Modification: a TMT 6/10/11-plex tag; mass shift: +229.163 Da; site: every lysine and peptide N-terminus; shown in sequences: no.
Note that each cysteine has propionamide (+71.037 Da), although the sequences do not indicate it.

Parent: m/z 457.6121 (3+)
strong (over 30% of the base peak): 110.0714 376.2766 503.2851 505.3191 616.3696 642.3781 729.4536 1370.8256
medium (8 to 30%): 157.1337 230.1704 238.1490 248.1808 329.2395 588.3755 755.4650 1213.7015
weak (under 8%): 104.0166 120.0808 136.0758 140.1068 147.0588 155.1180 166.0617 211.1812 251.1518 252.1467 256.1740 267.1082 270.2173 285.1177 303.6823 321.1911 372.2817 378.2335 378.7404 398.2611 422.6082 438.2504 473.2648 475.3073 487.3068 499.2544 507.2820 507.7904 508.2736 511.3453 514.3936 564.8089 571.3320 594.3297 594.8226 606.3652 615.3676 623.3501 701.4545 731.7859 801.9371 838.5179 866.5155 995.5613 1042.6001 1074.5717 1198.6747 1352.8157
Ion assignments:
y1	376.28
y2	505.32
y3	642.38
y4	755.47
y4^2	378.23
y6	1042.60
b1	329.24
b2	503.29
b3	616.37
b4	729.45
b5	866.52
b6	995.56
y2-H2O	487.31
a3	588.38
a4	701.45
a5	838.52
parent	1370.83
int. LH	251.15
int. HE	267.11
immonium H	110.07
cleaved tag	230.17
Top hit: VCLLHEK
Match probability: 99%
PTMs: only the fixed ones
Chemical formula: C56[13C]8H109N13[15N]2O15S
Precursor mass error: -0.9 ppm
Backbone bonds with an ion: 6 of 6
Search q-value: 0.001
Taxon: Mus musculus
Neutral mass: 1369.814 Da
Residues the ladder does not order: none

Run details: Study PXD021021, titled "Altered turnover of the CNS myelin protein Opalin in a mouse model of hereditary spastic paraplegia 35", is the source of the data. In terms of species, the sample is from Mus musculus. Conditions of this sample: material: brain myelin; mixed conditions: wild type and FA2H knockout at 6, 13 and 17 months. The protease here was trypsin. The instrument used was LTQ Orbitrap Velos. Peaks come from MaxQuant's processed lists, in which most multiply charged fragments are given as 1+.